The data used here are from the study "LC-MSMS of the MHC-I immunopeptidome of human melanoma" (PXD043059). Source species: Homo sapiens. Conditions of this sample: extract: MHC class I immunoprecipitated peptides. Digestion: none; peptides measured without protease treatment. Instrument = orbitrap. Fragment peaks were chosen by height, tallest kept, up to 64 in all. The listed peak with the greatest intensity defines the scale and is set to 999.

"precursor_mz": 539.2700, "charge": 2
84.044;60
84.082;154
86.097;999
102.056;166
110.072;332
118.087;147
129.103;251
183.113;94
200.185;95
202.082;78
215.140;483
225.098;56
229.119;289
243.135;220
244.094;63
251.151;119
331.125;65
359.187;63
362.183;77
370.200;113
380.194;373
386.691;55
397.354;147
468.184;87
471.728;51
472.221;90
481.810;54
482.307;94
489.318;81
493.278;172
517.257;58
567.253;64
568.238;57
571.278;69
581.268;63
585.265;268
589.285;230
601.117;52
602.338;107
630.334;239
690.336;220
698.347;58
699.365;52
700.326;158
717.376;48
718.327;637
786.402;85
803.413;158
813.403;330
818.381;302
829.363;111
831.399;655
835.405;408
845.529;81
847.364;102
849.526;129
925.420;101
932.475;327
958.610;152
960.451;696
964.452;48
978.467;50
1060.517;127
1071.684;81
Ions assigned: 118.087 (y1) | 585.265 (y5) | 698.347 (y6) | 835.405 (y7) | 964.452 (y8) | 243.135 (b2) | 380.194 (b3) | 493.278 (b4) | 630.334 (b5) | 717.376 (b6) | 359.187 (b6^2+) | 960.451 (b8) | 229.119 (y2-H2O) | 567.253 (y5-H2O) | 568.238 (y5-NH3) | 818.381 (y7-NH3) | 362.183 (b3-H2O) | 699.365 (b6-H2O) | 813.403 (b7-H2O) | 471.728 (b8-H2O^2+) | 472.221 (b8-NH3^2+) | 215.140 (a2) | 602.338 (a5) | 202.082 (int. SN) | 225.098 (int. HS) | 244.094 (int. NE) | 251.151 (int. HI) | 331.125 (int. SNE) | 468.184 (int. HSNE) | 84.044 (immonium E-H2O) | 86.097 (immonium L/I) | 102.056 (immonium E) | 110.072 (immonium H)
Hits:
1) LEHIHSNEV (confident, 99%)
Mods: none
Formula: C46H72N14O16
Share of listed intensity explained: 58%
Bonds covered: 7 of 8
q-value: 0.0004
From protein: Translation initiation factor eIF2B subunit beta (EIF2B2, P49770)
Residues: 156-164